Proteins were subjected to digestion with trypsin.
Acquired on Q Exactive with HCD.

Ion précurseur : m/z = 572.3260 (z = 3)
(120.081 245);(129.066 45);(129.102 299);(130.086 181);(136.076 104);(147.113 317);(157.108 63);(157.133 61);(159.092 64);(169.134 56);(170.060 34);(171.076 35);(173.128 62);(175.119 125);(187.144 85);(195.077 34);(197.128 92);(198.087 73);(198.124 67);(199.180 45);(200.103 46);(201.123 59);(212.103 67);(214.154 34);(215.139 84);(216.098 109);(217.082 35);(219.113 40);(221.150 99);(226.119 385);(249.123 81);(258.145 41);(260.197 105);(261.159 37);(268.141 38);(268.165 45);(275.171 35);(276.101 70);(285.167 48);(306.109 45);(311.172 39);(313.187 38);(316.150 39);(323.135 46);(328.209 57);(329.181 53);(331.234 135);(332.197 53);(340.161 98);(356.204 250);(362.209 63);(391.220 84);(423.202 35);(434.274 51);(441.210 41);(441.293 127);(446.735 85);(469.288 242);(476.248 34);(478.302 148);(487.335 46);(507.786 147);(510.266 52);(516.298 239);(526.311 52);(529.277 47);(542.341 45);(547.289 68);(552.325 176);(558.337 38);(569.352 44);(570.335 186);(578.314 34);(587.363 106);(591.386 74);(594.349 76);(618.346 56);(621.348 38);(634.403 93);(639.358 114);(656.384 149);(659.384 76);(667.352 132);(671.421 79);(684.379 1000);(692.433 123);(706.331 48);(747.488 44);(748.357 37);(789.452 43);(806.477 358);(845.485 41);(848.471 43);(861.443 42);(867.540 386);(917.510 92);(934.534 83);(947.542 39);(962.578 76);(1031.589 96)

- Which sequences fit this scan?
  RQAITNPQNTLFAIK, 0.99

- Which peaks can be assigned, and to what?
  120.081 [F immonium]; 129.102 [y1-H2O]; 130.086 [y1-NH3]; 147.113 [y1]; 187.144 [int IT-CO]; 197.128 [int IT-H2O]; 198.087 [int TN-H2O]; 198.124 [int PQ-CO]; 200.103 [int QA]; 212.103 [int NP]; 215.139 [int IT]; 216.098 [int TN]; 219.113 [int FA]; 226.119 [int PQ]; 260.197 [y2]; 261.159 [int LF]; 268.141 [b2-NH3]; 285.167 [b2]; 311.172 [int ITN-H2O]; 313.187 [int QAI]; 328.209 [a3]; 329.181 [int ITN]; 331.234 [y3]; 332.197 [int LFA]; 340.161 [int NPQ]; 356.204 [b3]; 362.209 [int TLF]; 391.220 [b7²⁺]; 441.210 [int TNPQ]; 441.293 [a4]; 446.735 [b8-NH3²⁺]; 469.288 [b4]; 476.248 [int NTLF]; 478.302 [y4]; 507.786 [y9-NH3²⁺]; 516.298 [y9²⁺]; 542.341 [a5]; 552.325 [b5-H2O]; 570.335 [b5]; 591.386 [y5]; 656.384 [a6]; 667.352 [b6-NH3]; 684.379 [b6]; 692.433 [y6]; 789.452 [y7-NH3]; 806.477 [y7]; 917.510 [y8-NH3]; 934.534 [y8]; 1031.589 [y9]

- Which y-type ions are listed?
  y1, y2, y3, y4, y5, y6, y7, y8 and y9.

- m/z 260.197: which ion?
  That peak, m/z 260.197, is y2: the last 2 residues (IK), charge 1+.